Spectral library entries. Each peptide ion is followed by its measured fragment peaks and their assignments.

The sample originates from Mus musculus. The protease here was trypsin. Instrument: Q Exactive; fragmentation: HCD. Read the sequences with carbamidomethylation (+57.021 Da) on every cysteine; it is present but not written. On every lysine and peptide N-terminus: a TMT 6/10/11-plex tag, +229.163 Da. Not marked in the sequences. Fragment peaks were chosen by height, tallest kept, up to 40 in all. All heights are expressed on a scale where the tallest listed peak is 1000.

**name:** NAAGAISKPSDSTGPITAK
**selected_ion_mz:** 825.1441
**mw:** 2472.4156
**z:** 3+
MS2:
m/z 173.150 intensiteit 60; m/z 230.170 intensiteit 1000 "tag ion"; m/z 235.119 intensiteit 64; m/z 278.125 intensiteit 75; m/z 316.219 intensiteit 76 "a1"; m/z 344.214 intensiteit 248 "b1"; m/z 376.275 intensiteit 306 "y1"; m/z 387.255 intensiteit 106 "a2";
m/z 415.250 intensiteit 217 "b2"; m/z 447.312 intensiteit 208 "y2"; m/z 486.287 intensiteit 178 "b3"; m/z 543.309 intensiteit 120 "b4"; m/z 548.360 intensiteit 291 "y3"; m/z 572.365 intensiteit 133; m/z 586.363 intensiteit 193 "b8²⁺"; m/z 614.346 intensiteit 251 "b5";
m/z 727.433 intensiteit 144 "b6"; m/z 730.428 intensiteit 114; m/z 735.919 intensiteit 282 "b11²⁺"; m/z 758.496 intensiteit 165 "y5"; m/z 814.463 intensiteit 87 "b7"; m/z 815.519 intensiteit 241 "y6"; m/z 815.973 intensiteit 63; m/z 819.477 intensiteit 88 "prec-NH3³⁺";
m/z 831.479 intensiteit 74; m/z 858.468 intensiteit 103 "b14²⁺"; m/z 859.484 intensiteit 59; m/z 874.003 intensiteit 91 "y13²⁺"; m/z 916.566 intensiteit 74 "y7"; m/z 1003.599 intensiteit 310 "y8"; m/z 1014.588 intensiteit 59; m/z 1015.597 intensiteit 59;
m/z 1065.605 intensiteit 78 "y18²⁺"; m/z 1112.646 intensiteit 55; m/z 1158.146 intensiteit 111; m/z 1158.653 intensiteit 231; m/z 1284.692 intensiteit 62 "y11-H2O"; m/z 1302.709 intensiteit 390 "y11"; m/z 1513.996 intensiteit 72; m/z 1820.732 intensiteit 64
Match confidence: secure, 99%

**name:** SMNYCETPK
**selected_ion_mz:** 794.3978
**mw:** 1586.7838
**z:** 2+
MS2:
m/z 173.150 intensiteit 58; m/z 175.119 intensiteit 61; m/z 175.156 intensiteit 62; m/z 176.160 intensiteit 76; m/z 186.153 intensiteit 81; m/z 188.160 intensiteit 95; m/z 230.170 intensiteit 1000 "tag ion"; m/z 289.208 intensiteit 98 "a1";
m/z 317.203 intensiteit 252 "b1"; m/z 331.218 intensiteit 179; m/z 359.213 intensiteit 261; m/z 376.275 intensiteit 150 "y1"; m/z 416.235 intensiteit 87; m/z 420.247 intensiteit 76 "a2"; m/z 448.243 intensiteit 133 "b2"; m/z 473.329 intensiteit 698 "y2";
m/z 534.292 intensiteit 81 "a3"; m/z 562.285 intensiteit 268 "b3"; m/z 574.377 intensiteit 108 "y3"; m/z 628.315 intensiteit 79; m/z 629.317 intensiteit 261; m/z 646.324 intensiteit 64; m/z 647.328 intensiteit 153; m/z 697.353 intensiteit 144 "a4";
m/z 703.419 intensiteit 59 "y4"; m/z 725.347 intensiteit 119 "b4"; m/z 785.890 intensiteit 65 "prec-NH3²⁺"; m/z 857.383 intensiteit 85 "a5"; m/z 863.451 intensiteit 110 "y5"; m/z 885.377 intensiteit 134 "b5"; m/z 986.428 intensiteit 111 "a6"; m/z 1014.420 intensiteit 229 "b6";
m/z 1026.515 intensiteit 54 "y6"; m/z 1042.503 intensiteit 83; m/z 1071.445 intensiteit 59; m/z 1087.474 intensiteit 101 "a7"; m/z 1115.469 intensiteit 170 "b7"; m/z 1429.677 intensiteit 125; m/z 1430.669 intensiteit 149; m/z 1432.680 intensiteit 150
Match confidence: secure, 99%

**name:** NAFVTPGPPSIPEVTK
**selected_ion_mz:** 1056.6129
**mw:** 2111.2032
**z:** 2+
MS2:
m/z 155.082 intensiteit 62 "int(PG)"; m/z 230.170 intensiteit 426 "tag ion"; m/z 252.134 intensiteit 43 "int(PGP)"; m/z 264.134 intensiteit 36 "int(PPS-H2O)"; m/z 282.145 intensiteit 40 "int(PPS)"; m/z 316.218 intensiteit 56 "a1"; m/z 321.157 intensiteit 37; m/z 344.213 intensiteit 296 "b1";
m/z 367.234 intensiteit 48; m/z 376.276 intensiteit 176 "y1"; m/z 377.219 intensiteit 55; m/z 387.256 intensiteit 193 "a2"; m/z 395.229 intensiteit 69 "int(PPSI)"; m/z 415.251 intensiteit 465 "b2"; m/z 418.209 intensiteit 81; m/z 434.240 intensiteit 46;
m/z 436.218 intensiteit 62 "int(PGPPS)"; m/z 477.324 intensiteit 192 "y2"; m/z 521.308 intensiteit 68; m/z 531.292 intensiteit 115; m/z 534.324 intensiteit 203 "a3"; m/z 549.302 intensiteit 82 "int(PGPPSI)"; m/z 562.319 intensiteit 807 "b3"; m/z 576.392 intensiteit 157 "y3";
m/z 598.858 intensiteit 55 "y9²⁺"; m/z 633.393 intensiteit 141 "a4"; m/z 645.362 intensiteit 38; m/z 661.387 intensiteit 576 "b4"; m/z 718.407 intensiteit 94; m/z 718.454 intensiteit 51; m/z 734.441 intensiteit 83 "a5"; m/z 744.425 intensiteit 76 "b5-H2O";
m/z 762.435 intensiteit 413 "b5"; m/z 802.487 intensiteit 1000 "y5"; m/z 915.572 intensiteit 52 "y6"; m/z 916.511 intensiteit 146 "b7"; m/z 1099.656 intensiteit 74 "y8"; m/z 1196.707 intensiteit 139 "y9"; m/z 1253.734 intensiteit 82 "y10"; m/z 1350.785 intensiteit 164 "y11"
Match confidence: secure, 99%

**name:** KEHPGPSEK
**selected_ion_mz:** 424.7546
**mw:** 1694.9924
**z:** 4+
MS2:
m/z 110.071 intensiteit 165 "H immonium"; m/z 155.082 intensiteit 101 "int(PG)"; m/z 157.098 intensiteit 52; m/z 230.171 intensiteit 285 "tag ion"; m/z 248.181 intensiteit 39; m/z 275.850 intensiteit 81; m/z 280.221 intensiteit 51; m/z 285.182 intensiteit 56 "b3³⁺";
m/z 294.218 intensiteit 41 "b1²⁺"; m/z 333.884 intensiteit 47; m/z 344.742 intensiteit 328; m/z 345.206 intensiteit 122 "y4²⁺"; m/z 358.739 intensiteit 655 "b2²⁺"; m/z 376.276 intensiteit 276 "y1"; m/z 405.274 intensiteit 61; m/z 412.771 intensiteit 61;
m/z 413.271 intensiteit 741; m/z 420.610 intensiteit 50; m/z 422.242 intensiteit 47 "y6²⁺"; m/z 426.768 intensiteit 43; m/z 427.269 intensiteit 1000 "b3²⁺"; m/z 431.792 intensiteit 74; m/z 433.297 intensiteit 56; m/z 475.795 intensiteit 59 "b4²⁺";
m/z 487.309 intensiteit 51 "y2-H2O"; m/z 500.322 intensiteit 67; m/z 504.306 intensiteit 163 "b5²⁺"; m/z 505.319 intensiteit 250 "y2"; m/z 512.330 intensiteit 53; m/z 512.999 intensiteit 53; m/z 513.332 intensiteit 65; m/z 574.339 intensiteit 55 "y3-H2O";
m/z 592.351 intensiteit 539 "y3"; m/z 667.409 intensiteit 46; m/z 668.411 intensiteit 50; m/z 670.417 intensiteit 48; m/z 689.403 intensiteit 178 "y4"; m/z 696.404 intensiteit 37; m/z 716.471 intensiteit 59 "b2"; m/z 746.425 intensiteit 216 "y5"
Match confidence: secure, 99%

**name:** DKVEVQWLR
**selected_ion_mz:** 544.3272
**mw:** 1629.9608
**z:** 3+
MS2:
m/z 110.071 intensiteit 78; m/z 158.092 intensiteit 141 "y1-NH3"; m/z 159.092 intensiteit 647 "W immonium"; m/z 175.119 intensiteit 1000 "y1"; m/z 230.170 intensiteit 513 "tag ion"; m/z 248.181 intensiteit 218; m/z 271.176 intensiteit 131 "y2-NH3"; m/z 288.203 intensiteit 205 "y2";
m/z 323.235 intensiteit 187; m/z 337.734 intensiteit 110; m/z 345.198 intensiteit 241 "b1"; m/z 376.276 intensiteit 108; m/z 401.265 intensiteit 119 "b3²⁺"; m/z 451.790 intensiteit 128; m/z 465.787 intensiteit 733 "b4²⁺"; m/z 474.282 intensiteit 87 "y3";
m/z 501.322 intensiteit 112; m/z 515.321 intensiteit 370 "b5²⁺"; m/z 523.835 intensiteit 164; m/z 549.330 intensiteit 90; m/z 565.353 intensiteit 206; m/z 578.853 intensiteit 90; m/z 579.351 intensiteit 945 "b6²⁺"; m/z 602.342 intensiteit 82 "y4";
m/z 610.387 intensiteit 92; m/z 643.893 intensiteit 281 "y8²⁺"; m/z 658.393 intensiteit 98; m/z 672.391 intensiteit 98 "b7²⁺"; m/z 701.408 intensiteit 388 "y5"; m/z 727.906 intensiteit 165; m/z 736.926 intensiteit 364; m/z 737.425 intensiteit 818;
m/z 749.422 intensiteit 80; m/z 790.358 intensiteit 98; m/z 830.451 intensiteit 119 "y6"; m/z 929.520 intensiteit 121 "y7"; m/z 1157.694 intensiteit 76 "b6"; m/z 1314.721 intensiteit 123; m/z 1316.715 intensiteit 208; m/z 1320.734 intensiteit 212
Match confidence: secure, 99%

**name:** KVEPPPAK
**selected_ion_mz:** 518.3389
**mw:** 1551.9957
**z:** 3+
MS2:
m/z 175.119 intensiteit 133; m/z 176.160 intensiteit 71; m/z 195.113 intensiteit 78 "int(PP)"; m/z 230.170 intensiteit 797 "tag ion"; m/z 248.181 intensiteit 75; m/z 272.687 intensiteit 131 "y3²⁺"; m/z 280.220 intensiteit 350; m/z 294.218 intensiteit 385 "b1²⁺";
m/z 321.213 intensiteit 389 "y4²⁺"; m/z 329.755 intensiteit 472; m/z 343.262 intensiteit 64; m/z 343.752 intensiteit 216 "b2²⁺"; m/z 369.740 intensiteit 115 "y5²⁺"; m/z 376.276 intensiteit 306 "y1"; m/z 386.277 intensiteit 66; m/z 394.276 intensiteit 783;
m/z 407.772 intensiteit 108; m/z 408.273 intensiteit 1000 "b3²⁺"; m/z 430.300 intensiteit 63; m/z 434.805 intensiteit 85; m/z 447.312 intensiteit 200 "y2"; m/z 456.800 intensiteit 855 "b4²⁺"; m/z 505.327 intensiteit 66 "b5²⁺"; m/z 534.301 intensiteit 70;
m/z 543.362 intensiteit 56; m/z 544.366 intensiteit 983 "y3"; m/z 587.428 intensiteit 252 "b1"; m/z 641.419 intensiteit 947 "y4"; m/z 658.413 intensiteit 124; m/z 686.495 intensiteit 101 "b2"; m/z 697.389 intensiteit 68; m/z 697.936 intensiteit 119;
m/z 698.441 intensiteit 267; m/z 738.471 intensiteit 620 "y5"; m/z 755.468 intensiteit 75; m/z 787.544 intensiteit 160 "a3"; m/z 815.540 intensiteit 329 "b3"; m/z 849.496 intensiteit 65 "y6-H2O"; m/z 878.504 intensiteit 59; m/z 879.515 intensiteit 64
Match confidence: secure, 99%